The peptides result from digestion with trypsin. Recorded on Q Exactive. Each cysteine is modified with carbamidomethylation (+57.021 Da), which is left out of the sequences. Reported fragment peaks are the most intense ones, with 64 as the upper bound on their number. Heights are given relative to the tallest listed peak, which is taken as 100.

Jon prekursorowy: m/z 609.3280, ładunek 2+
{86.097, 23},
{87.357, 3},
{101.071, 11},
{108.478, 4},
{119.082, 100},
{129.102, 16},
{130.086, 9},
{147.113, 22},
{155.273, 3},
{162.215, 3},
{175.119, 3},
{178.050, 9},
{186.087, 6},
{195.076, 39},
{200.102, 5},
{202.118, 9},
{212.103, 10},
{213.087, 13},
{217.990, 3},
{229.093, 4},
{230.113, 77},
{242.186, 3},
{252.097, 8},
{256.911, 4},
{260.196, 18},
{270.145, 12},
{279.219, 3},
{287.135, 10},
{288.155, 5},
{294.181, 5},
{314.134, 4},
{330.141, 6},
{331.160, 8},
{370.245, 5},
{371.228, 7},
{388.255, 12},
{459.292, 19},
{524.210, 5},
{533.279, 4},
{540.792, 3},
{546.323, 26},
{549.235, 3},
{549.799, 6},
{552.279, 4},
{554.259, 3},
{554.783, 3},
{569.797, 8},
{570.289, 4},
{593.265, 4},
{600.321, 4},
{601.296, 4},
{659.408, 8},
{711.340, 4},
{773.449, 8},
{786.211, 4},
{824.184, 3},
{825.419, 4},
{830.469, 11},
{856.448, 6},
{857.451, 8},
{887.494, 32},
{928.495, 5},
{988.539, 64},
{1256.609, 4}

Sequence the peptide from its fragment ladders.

Charge 2+ and m/z 609.3280 put the neutral mass of the precursor at 1216.641 Da.

y ions, from the C-terminus, starting at water plus a proton (19.018):
y1 147.113: +128.095 = K
y2 260.196: +113.083 = L/I
y3 388.255: +128.059 = Q
y4 459.292: +71.037 = A
y5 546.323: +87.031 = S
y6 659.408: +113.085 = L/I
y7 773.449: +114.041 = N
y8 830.469: +57.020 = G
y9 887.494: +57.025 = G
y10 988.539: +101.045 = T
Subtracting the last y ion from MH+: 229.11 = a gap that fits Q + T (order open)

In the b series, reading runs from the N-terminus and begins at a proton (1.007):
b2 230.113: +229.106 = a gap that fits Q + T (order open)
b3 331.160: +101.047 = T

These singly charged ions give only part of the sequence: [gap 229.106]TGGNLSAQLK. L is written for L/I.

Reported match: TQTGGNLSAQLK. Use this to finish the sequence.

The gap of 229.106 is TQ, calculated 229.106.
Peptide mass: 1216.641 Da (calculated).

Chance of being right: 0.99
Fragment annotation: 147.113 [y1], 260.196 [y2], 388.255 [y3], 459.292 [y4], 546.323 [y5], 659.408 [y6], 773.449 [y7], 830.469 [y8], 887.494 [y9], 988.539 [y10], 230.113 [b2], 331.160 [b3], 129.102 [y1-H2O], 130.086 [y1-NH3], 242.186 [y2-H2O], 370.245 [y3-H2O], 371.228 [y3-NH3], 549.799 [y11-H2O++], 212.103 [b2-H2O], 213.087 [b2-NH3], 314.134 [b3-NH3], 202.118 [a2], 600.321 [precursor-H2O++], 200.102 [int. AQ], 229.093 [int. GGN], 287.135 [int. QTG], 330.141 [int. TGGN], 86.097 [L/I immonium], 101.071 [Q immonium]